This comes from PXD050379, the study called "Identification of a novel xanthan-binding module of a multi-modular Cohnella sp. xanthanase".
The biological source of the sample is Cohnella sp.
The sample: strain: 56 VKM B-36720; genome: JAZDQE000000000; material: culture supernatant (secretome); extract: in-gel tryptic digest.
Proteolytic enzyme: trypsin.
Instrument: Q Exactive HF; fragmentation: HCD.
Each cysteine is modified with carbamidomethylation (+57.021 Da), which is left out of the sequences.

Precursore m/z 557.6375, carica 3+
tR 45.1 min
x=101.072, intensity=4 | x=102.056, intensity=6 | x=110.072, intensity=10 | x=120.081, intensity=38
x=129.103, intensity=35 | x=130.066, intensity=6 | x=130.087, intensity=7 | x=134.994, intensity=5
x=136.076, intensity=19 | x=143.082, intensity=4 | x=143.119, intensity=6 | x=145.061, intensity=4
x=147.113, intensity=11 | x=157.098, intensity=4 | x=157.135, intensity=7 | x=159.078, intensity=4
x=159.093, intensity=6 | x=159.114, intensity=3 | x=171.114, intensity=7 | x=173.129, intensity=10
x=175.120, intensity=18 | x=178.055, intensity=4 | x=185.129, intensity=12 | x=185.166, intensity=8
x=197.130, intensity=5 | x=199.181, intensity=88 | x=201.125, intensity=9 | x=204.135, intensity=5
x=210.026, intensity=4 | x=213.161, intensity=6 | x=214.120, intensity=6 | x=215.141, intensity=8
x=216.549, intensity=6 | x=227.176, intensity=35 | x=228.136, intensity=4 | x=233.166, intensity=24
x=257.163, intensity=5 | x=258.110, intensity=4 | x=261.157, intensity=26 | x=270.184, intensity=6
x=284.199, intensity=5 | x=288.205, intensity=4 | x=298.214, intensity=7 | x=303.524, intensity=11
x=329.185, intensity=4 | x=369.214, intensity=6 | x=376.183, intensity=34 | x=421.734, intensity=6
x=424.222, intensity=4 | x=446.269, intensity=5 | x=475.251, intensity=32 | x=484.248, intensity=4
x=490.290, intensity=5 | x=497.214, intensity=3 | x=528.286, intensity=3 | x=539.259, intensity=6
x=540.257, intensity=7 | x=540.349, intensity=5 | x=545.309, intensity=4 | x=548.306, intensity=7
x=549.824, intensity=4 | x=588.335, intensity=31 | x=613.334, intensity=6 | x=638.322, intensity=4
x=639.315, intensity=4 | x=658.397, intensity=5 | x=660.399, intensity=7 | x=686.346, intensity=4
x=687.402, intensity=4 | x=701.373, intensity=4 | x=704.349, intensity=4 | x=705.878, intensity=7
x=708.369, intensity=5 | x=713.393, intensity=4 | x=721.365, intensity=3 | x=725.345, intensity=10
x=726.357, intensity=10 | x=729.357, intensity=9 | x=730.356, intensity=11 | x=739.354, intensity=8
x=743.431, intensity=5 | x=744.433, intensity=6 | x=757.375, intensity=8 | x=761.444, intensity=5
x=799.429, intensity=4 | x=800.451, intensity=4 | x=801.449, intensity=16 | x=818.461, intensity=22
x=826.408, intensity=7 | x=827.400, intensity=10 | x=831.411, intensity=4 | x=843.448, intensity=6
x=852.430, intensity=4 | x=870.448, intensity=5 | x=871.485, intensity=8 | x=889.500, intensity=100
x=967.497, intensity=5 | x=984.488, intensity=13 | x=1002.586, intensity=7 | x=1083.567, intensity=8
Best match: FIGGHGTSIGGVIVDGGK 99%
Monoisotopic mass: 1669.8788 Da; Precursor mass error: +7.1 ppm; Backbone bonds with an ion: 11 of 17; Precursor neutral mass: 1669.891 Da; Residues whose order the peaks leave open: F1-I2, G3-S8
Peaks accounted for: 110.07: imm H; 120.08: imm F; 129.10: y1-18; 130.09: y1-17; 147.11: y1; 204.14: y2; 214.12: int. GGV; 228.14: int. IGG; 233.17: a2; 261.16: b2; 270.18: int. GVI; 376.18: y4; 475.25: y5; 588.34: y6; 687.40: y7; 705.88: b15(2+); 739.35: b8-18; 744.43: y8; 757.38: b8; 801.45: y9; 852.43: b9-18; 870.45: b9; 984.49: b11; 1083.57: b12